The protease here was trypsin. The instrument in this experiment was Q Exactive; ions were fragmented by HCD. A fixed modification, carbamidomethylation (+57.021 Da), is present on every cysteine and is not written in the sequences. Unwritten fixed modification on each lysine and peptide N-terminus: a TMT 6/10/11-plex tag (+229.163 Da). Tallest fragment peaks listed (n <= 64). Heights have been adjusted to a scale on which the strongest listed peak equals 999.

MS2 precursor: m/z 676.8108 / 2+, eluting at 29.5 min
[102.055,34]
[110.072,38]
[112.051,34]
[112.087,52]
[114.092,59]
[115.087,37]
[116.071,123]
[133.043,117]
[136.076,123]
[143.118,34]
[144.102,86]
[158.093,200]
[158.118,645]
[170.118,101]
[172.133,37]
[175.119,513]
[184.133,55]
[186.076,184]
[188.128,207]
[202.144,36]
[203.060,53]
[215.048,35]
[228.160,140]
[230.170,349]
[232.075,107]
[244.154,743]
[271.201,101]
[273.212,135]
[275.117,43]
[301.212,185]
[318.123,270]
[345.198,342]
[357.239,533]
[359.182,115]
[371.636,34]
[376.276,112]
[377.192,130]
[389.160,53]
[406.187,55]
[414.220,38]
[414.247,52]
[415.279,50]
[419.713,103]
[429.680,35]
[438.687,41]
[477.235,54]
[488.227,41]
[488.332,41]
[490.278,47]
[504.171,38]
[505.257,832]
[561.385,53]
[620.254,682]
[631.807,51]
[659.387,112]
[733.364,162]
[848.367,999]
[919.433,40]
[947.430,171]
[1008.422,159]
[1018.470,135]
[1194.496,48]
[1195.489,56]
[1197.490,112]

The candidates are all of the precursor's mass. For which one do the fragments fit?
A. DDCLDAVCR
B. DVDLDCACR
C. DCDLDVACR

Choose C, DCDLDVACR. Compare the matched b and y ions: 8 for A, 6 for B and 10 for C.

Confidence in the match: 0.99
Peak annotations:
ion	m/z
imm(R-NH3)	112.087
imm(C(cam))	133.043
y1-NH3+	158.093
y1+	175.119
intact tag	230.170
int AC	232.075
y2-NH3+	318.123
b1+	345.198
y3-NH3+	389.160
y3+	406.187
a2+	477.235
y4-NH3+	488.227
y4+	505.257
b3+	620.254
y6+	733.364
b5+	848.367
a6+	919.433
b6+	947.430
y8+	1008.422
b7+	1018.470